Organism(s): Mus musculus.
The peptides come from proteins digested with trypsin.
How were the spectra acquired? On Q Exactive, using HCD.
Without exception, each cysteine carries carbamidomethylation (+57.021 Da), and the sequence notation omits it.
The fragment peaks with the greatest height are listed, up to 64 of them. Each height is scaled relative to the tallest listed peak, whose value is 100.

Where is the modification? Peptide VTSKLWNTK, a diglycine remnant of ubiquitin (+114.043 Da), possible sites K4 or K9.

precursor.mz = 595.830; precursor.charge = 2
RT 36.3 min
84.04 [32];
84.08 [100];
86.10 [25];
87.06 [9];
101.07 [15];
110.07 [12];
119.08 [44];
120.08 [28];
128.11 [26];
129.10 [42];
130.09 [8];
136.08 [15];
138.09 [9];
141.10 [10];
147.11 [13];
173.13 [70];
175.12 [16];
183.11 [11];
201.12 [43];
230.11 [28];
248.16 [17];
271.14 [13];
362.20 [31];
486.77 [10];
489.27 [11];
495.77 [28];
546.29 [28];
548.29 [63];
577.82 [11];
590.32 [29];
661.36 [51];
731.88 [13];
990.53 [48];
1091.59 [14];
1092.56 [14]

VTSK[+114.0429]LWNTK, modified at K4. y2 at 248.16, y4 at 548.29 and y5 at 661.36 can be matched with the modification on K4, but not with it on K9.

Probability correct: 0.99
Annotation:
147.11,y1
248.16,y2
362.20,y3
548.29,y4
661.36,y5
990.53,y7
495.77,y7²⁺
1091.59,y8
546.29,y8²⁺
201.12,b2
129.10,y1-H2O
130.09,y1-NH3
486.77,y7-H2O²⁺
183.11,b2-H2O
173.13,a2
84.08,immonium K-NH3
86.10,immonium L/I
87.06,immonium N